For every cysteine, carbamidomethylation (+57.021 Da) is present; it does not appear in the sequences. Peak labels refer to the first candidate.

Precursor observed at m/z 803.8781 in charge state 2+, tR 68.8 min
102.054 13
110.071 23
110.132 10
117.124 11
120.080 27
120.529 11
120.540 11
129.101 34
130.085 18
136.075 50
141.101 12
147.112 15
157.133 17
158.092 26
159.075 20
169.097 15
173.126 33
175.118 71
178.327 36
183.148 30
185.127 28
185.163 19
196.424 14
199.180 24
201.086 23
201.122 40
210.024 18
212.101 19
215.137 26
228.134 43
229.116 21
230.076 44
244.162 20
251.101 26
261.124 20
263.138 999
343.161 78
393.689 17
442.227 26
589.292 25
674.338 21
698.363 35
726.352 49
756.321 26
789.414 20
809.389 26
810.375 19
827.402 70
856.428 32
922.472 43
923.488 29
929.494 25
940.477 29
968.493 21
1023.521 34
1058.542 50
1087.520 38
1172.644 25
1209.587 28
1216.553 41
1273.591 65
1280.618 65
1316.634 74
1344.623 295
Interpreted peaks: y2 +PF at 263.138, b2 +ND at 230.076, b3 +I at 343.161, b4 +V at 442.227, b5 +F at 589.292, b6 +H at 726.352, b7 +T at 827.402, b8 +L at 940.477, b9 +M[Oxidation] at 1087.520, b10 +E at 1216.553, b11 +G at 1273.591, b12 +A at 1344.623, b7-H2O at 809.389, b7-NH3 at 810.375, b8-H2O at 922.472, b9-CH4SO at 1023.521, b11-CH4SO at 1209.587, b12-CH4SO at 1280.618, a6 at 698.363, internal AP-CO at 141.101, internal AP at 169.097, internal DI-CO at 201.122, internal TL at 215.137, internal DI at 229.116, internal LM[Oxidation] at 261.124, imm(E) at 102.054, imm(H) at 110.071, imm(F) at 120.080
Plausible peptides:
- NDIVFHTLM[Oxidation]EGAPF	99%
Molecular formula: C73H107N17O22S | Calculated monoisotopic mass: 1605.7497 Da | Precursor error: -5.0 ppm | Matched intensity: 70% | Source protein: Archaeal Rqc2 homolog aRqcH (rqcH, A0A8T4H058) | Residues: 515-528 | Species: Methanococcus maripaludis | Observed mass: 1605.742 Da

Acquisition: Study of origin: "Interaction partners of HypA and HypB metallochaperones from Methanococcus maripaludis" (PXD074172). Sample source (organism): Methanococcus maripaludis. Strep-tagged bait proteins purified on Strep-Tactin resin; bait-containing fractions combined and processed (some as gel bands); LC-MS/MS on Orbitrap Fusion Lumos. Conditions of this sample: material: Strep-Tactin affinity-purified protein complexes. enzyme=trypsin. The mass spectrometer used for acquisition was Orbitrap Fusion Lumos.